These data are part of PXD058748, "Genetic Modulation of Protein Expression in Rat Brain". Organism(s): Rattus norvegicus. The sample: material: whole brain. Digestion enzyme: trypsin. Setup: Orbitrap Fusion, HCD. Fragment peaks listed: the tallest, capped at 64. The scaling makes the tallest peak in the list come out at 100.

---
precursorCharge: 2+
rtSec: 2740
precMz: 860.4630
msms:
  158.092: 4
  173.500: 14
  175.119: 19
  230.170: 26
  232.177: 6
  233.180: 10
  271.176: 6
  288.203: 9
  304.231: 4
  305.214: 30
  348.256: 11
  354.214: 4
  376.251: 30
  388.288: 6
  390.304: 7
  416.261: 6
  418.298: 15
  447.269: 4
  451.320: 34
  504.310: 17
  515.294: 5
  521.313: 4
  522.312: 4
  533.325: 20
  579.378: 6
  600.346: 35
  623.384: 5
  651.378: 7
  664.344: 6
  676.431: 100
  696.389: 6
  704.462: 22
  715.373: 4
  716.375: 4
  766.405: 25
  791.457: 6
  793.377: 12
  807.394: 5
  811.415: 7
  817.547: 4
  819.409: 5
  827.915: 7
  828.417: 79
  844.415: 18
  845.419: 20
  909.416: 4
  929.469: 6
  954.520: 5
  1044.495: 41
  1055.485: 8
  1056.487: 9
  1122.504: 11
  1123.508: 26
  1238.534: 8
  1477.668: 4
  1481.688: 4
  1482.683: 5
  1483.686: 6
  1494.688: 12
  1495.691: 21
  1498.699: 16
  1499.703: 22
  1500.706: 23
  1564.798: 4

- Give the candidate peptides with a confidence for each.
  (tmtpro)-AQFDYDPQK(tmtpro)
Assignment confidence: 99%

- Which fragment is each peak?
  676.431 (y3), 1044.495 (b6), 451.320 (y1), 376.251 (b1), 305.214 (tag ion), 766.405 (b4), 504.310 (b2), 348.256 (a1), 651.378 (b3), 791.457 (y4), 579.378 (y2), 929.469 (b5), 954.520 (y5), 623.384 (a3)

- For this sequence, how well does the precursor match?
  The calculated m/z equals 860.4635; accordingly, the error equals -0.6 ppm.

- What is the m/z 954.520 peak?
  Peak m/z 954.520 -> y5: the last 5 residues (YDPQK), charge 1+.